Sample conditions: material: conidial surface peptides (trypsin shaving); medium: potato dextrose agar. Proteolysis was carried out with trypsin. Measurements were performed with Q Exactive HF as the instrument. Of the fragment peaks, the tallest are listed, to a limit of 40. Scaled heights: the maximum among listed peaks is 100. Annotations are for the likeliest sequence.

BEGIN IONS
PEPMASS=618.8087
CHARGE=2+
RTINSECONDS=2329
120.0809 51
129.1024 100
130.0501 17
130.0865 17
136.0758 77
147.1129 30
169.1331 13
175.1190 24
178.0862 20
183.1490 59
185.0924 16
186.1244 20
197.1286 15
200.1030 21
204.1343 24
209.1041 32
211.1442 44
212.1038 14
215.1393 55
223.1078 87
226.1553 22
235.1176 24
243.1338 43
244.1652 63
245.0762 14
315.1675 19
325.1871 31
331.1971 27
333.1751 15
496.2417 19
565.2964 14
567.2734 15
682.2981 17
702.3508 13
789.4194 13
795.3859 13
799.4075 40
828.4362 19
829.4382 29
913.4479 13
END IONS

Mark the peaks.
[(147.1129, "y1 +K"), (204.1343, "y2 +G"), (333.1751, "y3 +E"), (496.2417, "y4 +Y"), (567.2734, "y5 +A"), (682.2981, "y6 +D"), (795.3859, "y7 +L"), (243.1338, "b2 +IE"), (129.1024, "y1-H2O"), (130.0865, "y1-NH3"), (186.1244, "y2-H2O"), (315.1675, "y3-H2O"), (215.1393, "a2"), (136.0758, "imm(Y)")]

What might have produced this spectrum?
IEAQLDAYEGK
Confidence: 99%

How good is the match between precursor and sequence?
theoretical_mz=618.8090; error=-0.4 ppm.

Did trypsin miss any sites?
There are none.